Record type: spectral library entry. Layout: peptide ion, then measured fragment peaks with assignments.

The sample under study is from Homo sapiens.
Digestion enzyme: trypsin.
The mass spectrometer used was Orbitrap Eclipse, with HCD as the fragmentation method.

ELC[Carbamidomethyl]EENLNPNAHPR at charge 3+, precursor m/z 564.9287
120.081/6
129.065/5
129.102/4
133.043/39 <immonium C(cam)>
136.076/11
141.066/3
143.081/14
143.118/3
145.097/3
147.076/7
158.092/9 <y1-17>
159.076/3
161.092/15
169.133/28
171.076/14
171.113/4
175.071/6
175.119/42 <y1>
189.087/10
197.128/37
199.071/10
199.180/6
200.139/6
212.104/4
215.139/34 <a2>
225.123/7 <b2-18>
227.176/10
228.134/6
229.020/5
242.114/5
243.132/4 <b2>
244.093/8
254.113/6
259.093/4
262.084/4
272.133/4
272.171/26 <y2>
289.161/19
290.078/13
294.145/4
296.196/4
321.155/37
338.182/7
343.195/4
346.184/27 <y6(2+)>
355.125/8 <int. EEN-18>
373.133/4 <int. EEN>
385.153/17 <b3-18>
386.175/5
394.695/5 <y7-17(2+)>
403.208/6 <y7(2+)>
409.230/7 <y3>
411.162/4
419.123/9 <int. C[Carbamidomethyl]EE>
420.197/4 <int. PNAH>
430.276/8
434.240/5
454.204/4
477.771/52
480.266/17 <y4>
482.202/7
515.152/3
516.137/3
533.167/10 <int. C[Carbamidomethyl]EEN>
545.302/6
547.323/19
551.256/7
567.282/3
580.266/7
581.284/4 <y10(2+)>
591.313/4
594.310/14 <y5>
595.290/6
630.779/5
646.244/6
659.345/36
674.340/8 <y6-17>
691.362/100 <y6>
708.302/4
716.808/9
717.308/10 <y12-17(2+)>
725.825/3 <y12(2+)>
726.341/4
738.354/4
752.318/12
752.830/9
758.415/66
769.379/3
789.388/3
805.404/26 <y7>
816.379/10
852.347/4
857.483/21
909.367/35
918.497/7 <y8>
954.541/18
958.435/3
1022.454/17
1032.536/5 <y9>
1215.497/3
Estimated confidence: confident, 99%

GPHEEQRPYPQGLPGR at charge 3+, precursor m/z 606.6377
127.086/2 <a2>
129.102/9
136.075/1 <immonium Y>
155.082/5 <b2>
157.097/5
166.049/5
172.108/2
175.119/3 <y1>
183.076/11
200.103/15
212.103/1
229.025/3
232.110/3
235.118/1
240.098/2
240.134/1
256.164/2
257.124/9
260.105/1
268.129/1
293.160/1
311.171/2
312.168/4 <y3-17>
313.188/1
327.202/1
328.198/3
329.195/2 <y3>
356.192/1
362.709/2 <y7(2+)>
367.199/1
446.215/1
473.305/3
494.732/1
499.301/2 <y5>
506.170/1
514.785/2
544.269/1
555.280/7 <y14(3+)>
570.815/2 <y10(2+)>
585.052/10
585.303/2
587.631/16 <y15(3+)>
594.297/3
594.957/2
598.553/3
598.799/3
626.331/1 <y11-17(2+)>
632.982/2
634.845/10 <y11(2+)>
638.990/62
646.320/8
651.996/4
657.997/100
660.312/1 <b11(2+)>
661.328/1
674.333/1
685.013/3
691.019/42
699.365/10 <y12(2+)>
704.304/2
724.041/3
724.408/7 <y7>
731.376/1
737.051/2
743.049/16
754.882/2 <y13-18(2+)>
763.889/22 <y13(2+)>
765.858/2
774.054/1
780.060/10
780.384/2
793.887/3 <b14(2+)>
815.394/1
822.391/2 <b15(2+)>
832.418/12 <y14(2+)>
837.418/1
871.933/2 <y15-18(2+)>
880.944/24 <y15(2+)>
900.444/1
900.943/2
909.455/27 <prec(2+)>
931.465/2
935.457/1
948.970/1
949.469/4
957.981/31
977.487/2
977.972/4
984.527/7 <y9>
986.492/46
999.460/1
1028.560/2
1036.029/13
1143.582/1
Estimated confidence: confident, 99%